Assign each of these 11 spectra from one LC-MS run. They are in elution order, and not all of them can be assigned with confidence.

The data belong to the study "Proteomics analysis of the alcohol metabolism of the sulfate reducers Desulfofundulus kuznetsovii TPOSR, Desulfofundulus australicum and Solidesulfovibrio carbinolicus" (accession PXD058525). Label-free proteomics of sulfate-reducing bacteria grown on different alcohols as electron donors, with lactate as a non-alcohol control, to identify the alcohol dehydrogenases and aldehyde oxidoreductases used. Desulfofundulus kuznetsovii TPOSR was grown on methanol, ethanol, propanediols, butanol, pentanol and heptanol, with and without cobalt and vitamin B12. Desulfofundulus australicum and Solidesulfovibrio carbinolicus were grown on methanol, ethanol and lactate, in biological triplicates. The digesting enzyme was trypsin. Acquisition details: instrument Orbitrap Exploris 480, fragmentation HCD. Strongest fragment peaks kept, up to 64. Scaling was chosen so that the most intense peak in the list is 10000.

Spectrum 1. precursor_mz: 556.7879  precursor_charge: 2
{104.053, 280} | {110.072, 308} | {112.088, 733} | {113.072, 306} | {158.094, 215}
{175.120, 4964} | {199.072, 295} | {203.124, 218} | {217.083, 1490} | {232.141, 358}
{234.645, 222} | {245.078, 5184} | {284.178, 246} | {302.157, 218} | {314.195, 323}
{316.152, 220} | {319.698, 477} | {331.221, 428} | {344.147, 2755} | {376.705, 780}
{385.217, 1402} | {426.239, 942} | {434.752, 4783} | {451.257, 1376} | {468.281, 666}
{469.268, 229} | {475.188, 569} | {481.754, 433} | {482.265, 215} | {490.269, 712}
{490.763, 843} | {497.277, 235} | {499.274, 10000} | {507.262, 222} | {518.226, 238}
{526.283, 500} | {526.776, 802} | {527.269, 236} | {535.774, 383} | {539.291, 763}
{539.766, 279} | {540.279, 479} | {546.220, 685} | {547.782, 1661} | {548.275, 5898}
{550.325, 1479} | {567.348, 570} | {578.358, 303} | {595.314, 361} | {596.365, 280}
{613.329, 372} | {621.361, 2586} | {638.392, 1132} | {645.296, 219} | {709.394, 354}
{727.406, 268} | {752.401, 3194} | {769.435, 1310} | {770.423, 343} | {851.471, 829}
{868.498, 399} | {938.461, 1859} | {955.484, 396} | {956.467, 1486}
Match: no peptide assigned

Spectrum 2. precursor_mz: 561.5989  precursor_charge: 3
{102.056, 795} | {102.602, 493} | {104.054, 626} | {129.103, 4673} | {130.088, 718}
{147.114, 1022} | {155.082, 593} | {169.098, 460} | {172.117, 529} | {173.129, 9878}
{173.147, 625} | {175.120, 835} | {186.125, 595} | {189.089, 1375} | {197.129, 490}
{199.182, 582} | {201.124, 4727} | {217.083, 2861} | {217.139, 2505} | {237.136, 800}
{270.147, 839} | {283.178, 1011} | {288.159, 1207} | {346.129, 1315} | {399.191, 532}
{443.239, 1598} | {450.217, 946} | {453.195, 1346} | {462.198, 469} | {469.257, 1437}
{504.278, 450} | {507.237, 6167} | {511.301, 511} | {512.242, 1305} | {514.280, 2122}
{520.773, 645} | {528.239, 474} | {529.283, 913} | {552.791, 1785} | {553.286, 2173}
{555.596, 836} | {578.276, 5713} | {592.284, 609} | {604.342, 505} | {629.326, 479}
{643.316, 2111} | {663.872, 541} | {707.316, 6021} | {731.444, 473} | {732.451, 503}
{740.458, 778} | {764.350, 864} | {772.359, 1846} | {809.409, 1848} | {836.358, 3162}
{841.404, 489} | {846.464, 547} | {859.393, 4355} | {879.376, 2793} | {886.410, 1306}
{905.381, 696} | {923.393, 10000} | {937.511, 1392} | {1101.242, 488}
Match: unassigned
Seems to contain ions of: SLSEEAGGAM[+15.9949]R/2 at m/z 562.26, with 175.120 = y1, 201.124 = b2, 507.237 = y5, 578.276 = y6, 707.316 = y7, 836.358 = y8, 923.393 = y9

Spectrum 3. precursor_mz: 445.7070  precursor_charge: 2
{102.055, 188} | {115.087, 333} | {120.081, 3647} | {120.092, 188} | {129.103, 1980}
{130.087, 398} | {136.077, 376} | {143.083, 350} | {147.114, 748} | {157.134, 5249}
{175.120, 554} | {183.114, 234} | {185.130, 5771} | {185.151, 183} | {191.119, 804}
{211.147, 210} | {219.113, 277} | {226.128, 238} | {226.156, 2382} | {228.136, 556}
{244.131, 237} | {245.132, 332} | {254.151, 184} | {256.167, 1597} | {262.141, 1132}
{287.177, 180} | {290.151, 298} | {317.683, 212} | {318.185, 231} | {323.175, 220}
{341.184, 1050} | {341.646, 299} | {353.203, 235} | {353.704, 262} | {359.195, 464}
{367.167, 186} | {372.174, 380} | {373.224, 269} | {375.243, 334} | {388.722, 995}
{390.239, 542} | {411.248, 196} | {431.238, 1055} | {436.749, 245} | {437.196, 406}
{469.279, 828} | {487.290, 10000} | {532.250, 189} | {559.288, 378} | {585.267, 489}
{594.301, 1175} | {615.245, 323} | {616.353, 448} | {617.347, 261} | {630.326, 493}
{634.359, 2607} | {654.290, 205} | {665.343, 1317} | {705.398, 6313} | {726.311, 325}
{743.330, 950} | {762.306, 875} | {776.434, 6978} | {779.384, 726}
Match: no reliable match
Seems to contain ions of: IAAFPKDK/2 at m/z 445.26, with 147.114 = y1, 185.130 = b2, 256.167 = b3, 262.141 = y2, 487.290 = y4, 634.359 = y5, 705.398 = y6, 776.434 = y7

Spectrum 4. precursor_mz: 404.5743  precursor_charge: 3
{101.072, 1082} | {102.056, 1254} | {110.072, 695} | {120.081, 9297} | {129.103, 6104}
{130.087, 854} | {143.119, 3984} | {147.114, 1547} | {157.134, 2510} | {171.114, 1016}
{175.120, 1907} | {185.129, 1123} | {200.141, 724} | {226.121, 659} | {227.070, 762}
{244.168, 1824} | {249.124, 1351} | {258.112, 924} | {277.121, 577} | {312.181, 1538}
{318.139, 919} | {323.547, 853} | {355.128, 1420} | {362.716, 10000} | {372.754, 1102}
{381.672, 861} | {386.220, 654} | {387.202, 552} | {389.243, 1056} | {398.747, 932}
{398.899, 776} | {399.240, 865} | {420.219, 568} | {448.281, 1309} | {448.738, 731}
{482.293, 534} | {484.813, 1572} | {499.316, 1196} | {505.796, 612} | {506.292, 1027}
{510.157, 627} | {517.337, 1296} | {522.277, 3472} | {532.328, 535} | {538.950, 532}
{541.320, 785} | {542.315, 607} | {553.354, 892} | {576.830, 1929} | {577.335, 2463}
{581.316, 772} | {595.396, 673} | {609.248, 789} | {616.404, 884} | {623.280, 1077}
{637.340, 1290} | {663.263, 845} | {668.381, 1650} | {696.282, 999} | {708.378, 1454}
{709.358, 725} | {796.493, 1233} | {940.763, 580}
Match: [-17.0265]-QDQIKVKLEK (fairly high, 90%)
Labelled peaks: 147.114 = y1, 389.243 = y3, 517.337 = y4, 616.404 = y5, 372.754 = y6 2+, 227.070 = b2, 355.128 = b3, 129.103 = y1-H2O, 130.087 = y1-NH3, 484.813 = y8-NH3 2+, 398.899 = prec-NH3 3+, 101.072 = imm Q, 102.056 = imm E

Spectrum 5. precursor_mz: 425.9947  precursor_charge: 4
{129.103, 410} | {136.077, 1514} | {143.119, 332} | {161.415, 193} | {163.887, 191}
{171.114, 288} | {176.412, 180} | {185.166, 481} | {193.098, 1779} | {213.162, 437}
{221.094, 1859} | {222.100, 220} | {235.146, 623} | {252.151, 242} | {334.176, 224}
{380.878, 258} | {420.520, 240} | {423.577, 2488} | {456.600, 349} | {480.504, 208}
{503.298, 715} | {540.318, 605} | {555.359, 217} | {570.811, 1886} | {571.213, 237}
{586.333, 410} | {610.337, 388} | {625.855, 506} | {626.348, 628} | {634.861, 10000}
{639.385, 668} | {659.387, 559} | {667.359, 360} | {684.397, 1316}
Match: IGYVPQRLDGVAERK (fairly high, 90%)
Labelled peaks: 503.298 = y4, 252.151 = y4 2+, 659.387 = y6, 586.333 = y10 2+, 634.861 = y11 2+, 423.577 = y11 3+, 684.397 = y12 2+, 456.600 = y12 3+, 171.114 = b2, 334.176 = b3, 129.103 = y1-H2O, 625.855 = y11-H2O 2+, 626.348 = b12-H2O 2+, 143.119 = a2, 193.098 = internal GY-CO, 221.094 = internal GY, 610.337 = internal PQRLD, 667.359 = internal PQRLDG, 136.077 = imm Y

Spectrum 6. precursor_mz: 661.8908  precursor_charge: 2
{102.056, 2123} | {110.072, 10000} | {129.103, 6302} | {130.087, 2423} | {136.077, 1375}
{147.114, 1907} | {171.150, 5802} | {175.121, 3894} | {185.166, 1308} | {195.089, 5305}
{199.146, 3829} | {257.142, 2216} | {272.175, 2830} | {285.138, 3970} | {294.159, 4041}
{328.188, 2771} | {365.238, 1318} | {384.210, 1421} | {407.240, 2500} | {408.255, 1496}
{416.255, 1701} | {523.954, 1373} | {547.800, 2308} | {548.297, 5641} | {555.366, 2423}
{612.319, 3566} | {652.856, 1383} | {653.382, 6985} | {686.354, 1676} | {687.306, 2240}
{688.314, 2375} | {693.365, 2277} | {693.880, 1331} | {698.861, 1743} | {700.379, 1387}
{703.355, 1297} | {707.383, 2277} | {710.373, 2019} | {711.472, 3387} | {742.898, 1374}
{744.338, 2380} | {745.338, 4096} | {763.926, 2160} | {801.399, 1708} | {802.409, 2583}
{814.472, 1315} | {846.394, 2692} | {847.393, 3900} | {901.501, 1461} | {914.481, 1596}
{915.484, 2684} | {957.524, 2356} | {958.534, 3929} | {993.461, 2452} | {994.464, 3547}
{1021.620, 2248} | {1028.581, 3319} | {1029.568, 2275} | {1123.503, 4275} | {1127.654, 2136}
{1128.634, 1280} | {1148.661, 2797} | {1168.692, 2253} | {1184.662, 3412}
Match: HFVIDRPVIAR (medium, 65%)
Labelled peaks: 175.121 = y1, 555.366 = y5, 711.472 = y6, 285.138 = b2, 384.210 = b3, 612.319 = b5, 1148.661 = b10, 1021.620 = y9-NH3, 1168.692 = y10-NH3, 257.142 = a2, 653.382 = prec-NH3 2+, 328.188 = internal VID, 110.072 = imm H

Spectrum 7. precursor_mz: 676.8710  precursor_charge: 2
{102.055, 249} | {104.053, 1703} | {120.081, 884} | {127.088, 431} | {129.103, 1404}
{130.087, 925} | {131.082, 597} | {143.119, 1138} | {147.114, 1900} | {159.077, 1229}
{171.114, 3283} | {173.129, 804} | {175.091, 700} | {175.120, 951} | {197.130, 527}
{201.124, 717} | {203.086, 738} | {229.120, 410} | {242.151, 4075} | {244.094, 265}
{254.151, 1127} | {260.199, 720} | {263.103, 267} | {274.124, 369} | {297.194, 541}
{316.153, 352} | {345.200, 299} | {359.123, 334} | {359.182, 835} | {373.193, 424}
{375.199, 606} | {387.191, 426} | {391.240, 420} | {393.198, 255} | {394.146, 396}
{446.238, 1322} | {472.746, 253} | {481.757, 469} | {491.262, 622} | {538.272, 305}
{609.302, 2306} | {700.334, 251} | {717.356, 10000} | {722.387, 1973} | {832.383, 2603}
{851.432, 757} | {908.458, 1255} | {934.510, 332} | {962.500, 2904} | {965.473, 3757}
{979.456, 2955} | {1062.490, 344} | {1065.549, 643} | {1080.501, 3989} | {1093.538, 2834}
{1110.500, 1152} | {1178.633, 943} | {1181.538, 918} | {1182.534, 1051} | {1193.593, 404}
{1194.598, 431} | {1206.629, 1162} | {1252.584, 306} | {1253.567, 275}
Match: IFRDVTTEMIK (fairly high, 90%)
Labelled peaks: 147.114 = y1, 260.199 = y2, 391.240 = y3, 722.387 = y6, 962.500 = b8, 481.757 = b8 2+, 1093.538 = b9, 1206.629 = b10, 129.103 = y1-H2O, 130.087 = y1-NH3, 472.746 = b8-H2O 2+, 538.272 = b9-H2O 2+, 934.510 = a8, 1065.549 = a9, 1178.633 = a10, 316.153 = internal DVT, 102.055 = imm E, 104.053 = imm M, 120.081 = imm F

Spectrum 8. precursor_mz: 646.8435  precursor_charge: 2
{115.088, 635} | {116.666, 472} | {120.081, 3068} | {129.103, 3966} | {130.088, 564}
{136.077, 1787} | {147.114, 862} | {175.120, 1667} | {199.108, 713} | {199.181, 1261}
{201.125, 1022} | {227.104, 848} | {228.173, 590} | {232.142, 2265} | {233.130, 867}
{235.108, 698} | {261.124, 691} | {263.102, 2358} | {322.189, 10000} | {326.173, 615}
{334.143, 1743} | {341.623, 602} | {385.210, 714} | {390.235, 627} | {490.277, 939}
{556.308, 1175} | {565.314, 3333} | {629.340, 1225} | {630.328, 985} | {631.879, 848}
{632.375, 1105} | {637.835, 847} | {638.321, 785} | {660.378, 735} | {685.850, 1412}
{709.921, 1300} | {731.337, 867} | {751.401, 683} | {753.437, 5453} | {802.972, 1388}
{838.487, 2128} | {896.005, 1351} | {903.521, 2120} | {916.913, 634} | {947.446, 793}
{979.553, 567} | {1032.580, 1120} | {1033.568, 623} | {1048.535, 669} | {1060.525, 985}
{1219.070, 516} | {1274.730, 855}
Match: unknown

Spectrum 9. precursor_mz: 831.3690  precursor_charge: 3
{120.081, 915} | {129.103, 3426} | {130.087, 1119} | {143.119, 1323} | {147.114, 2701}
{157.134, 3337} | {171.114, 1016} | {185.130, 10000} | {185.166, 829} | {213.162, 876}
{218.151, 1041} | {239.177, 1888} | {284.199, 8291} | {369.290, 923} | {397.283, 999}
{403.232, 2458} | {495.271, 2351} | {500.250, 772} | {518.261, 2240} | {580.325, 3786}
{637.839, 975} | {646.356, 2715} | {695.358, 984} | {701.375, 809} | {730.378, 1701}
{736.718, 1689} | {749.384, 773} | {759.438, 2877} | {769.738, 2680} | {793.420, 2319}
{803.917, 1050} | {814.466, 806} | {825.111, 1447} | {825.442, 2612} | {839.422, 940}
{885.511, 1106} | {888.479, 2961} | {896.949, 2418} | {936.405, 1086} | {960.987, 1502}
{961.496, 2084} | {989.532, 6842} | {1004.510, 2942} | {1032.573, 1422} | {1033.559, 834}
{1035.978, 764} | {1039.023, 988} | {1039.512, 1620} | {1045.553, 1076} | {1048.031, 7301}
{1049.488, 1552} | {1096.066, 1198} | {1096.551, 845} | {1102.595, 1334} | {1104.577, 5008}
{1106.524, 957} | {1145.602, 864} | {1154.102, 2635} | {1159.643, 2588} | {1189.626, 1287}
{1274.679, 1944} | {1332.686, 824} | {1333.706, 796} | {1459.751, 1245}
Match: unidentified
Seems to contain ions of: IAVLSSKDAFGQDGLTELKDNAAK/3 at m/z 831.11, with 147.114 = y1, 185.130 = b2, 218.151 = y2, 284.199 = b3, 397.283 = b4, 403.232 = y4, 518.261 = y5, 646.356 = y6, 759.438 = y7, 814.466 = b8, 888.479 = y8, 989.532 = y9, 1032.573 = b10, 1332.686 = b13

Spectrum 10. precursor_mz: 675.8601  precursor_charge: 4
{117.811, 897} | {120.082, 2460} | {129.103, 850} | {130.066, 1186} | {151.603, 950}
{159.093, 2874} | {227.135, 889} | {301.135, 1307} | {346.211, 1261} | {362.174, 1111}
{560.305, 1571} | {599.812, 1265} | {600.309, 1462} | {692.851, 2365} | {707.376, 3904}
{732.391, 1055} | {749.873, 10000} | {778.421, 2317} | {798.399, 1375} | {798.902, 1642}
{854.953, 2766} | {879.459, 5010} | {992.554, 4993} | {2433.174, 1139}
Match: KKYDLSFSTGAWNPLLTAFDVQAK (fairly high, 90%)
Labelled peaks: 346.211 = y3, 560.305 = y5, 707.376 = y6, 879.459 = y8, 992.554 = y9, 129.103 = b2 2+, 599.812 = b11 2+, 692.851 = b12 2+, 749.873 = b13 2+, 798.399 = b14 2+, 362.174 = internal FDV, 120.082 = imm F, 159.093 = imm W, 600.309 = b11 2+ isotope, 798.902 = b14 2+ isotope

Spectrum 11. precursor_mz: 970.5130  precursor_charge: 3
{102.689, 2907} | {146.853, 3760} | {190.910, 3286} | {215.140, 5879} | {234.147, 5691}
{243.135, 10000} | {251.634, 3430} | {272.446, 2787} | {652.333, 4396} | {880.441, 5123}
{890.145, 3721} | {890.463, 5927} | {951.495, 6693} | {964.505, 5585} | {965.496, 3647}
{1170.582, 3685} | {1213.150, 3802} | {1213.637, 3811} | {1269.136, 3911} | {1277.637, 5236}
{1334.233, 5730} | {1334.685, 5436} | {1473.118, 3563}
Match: ELLESYVKRLEELENLALDFDGVSK (fairly high, 90%)
Labelled peaks: 234.147 = y2, 652.333 = y6, 880.441 = y8, 951.495 = y9, 1213.150 = y21 2+, 1277.637 = y22 2+, 243.135 = b2, 965.496 = y17-H2O 2+, 1269.136 = y22-NH3 2+, 215.140 = a2, 964.505 = prec-H2O 3+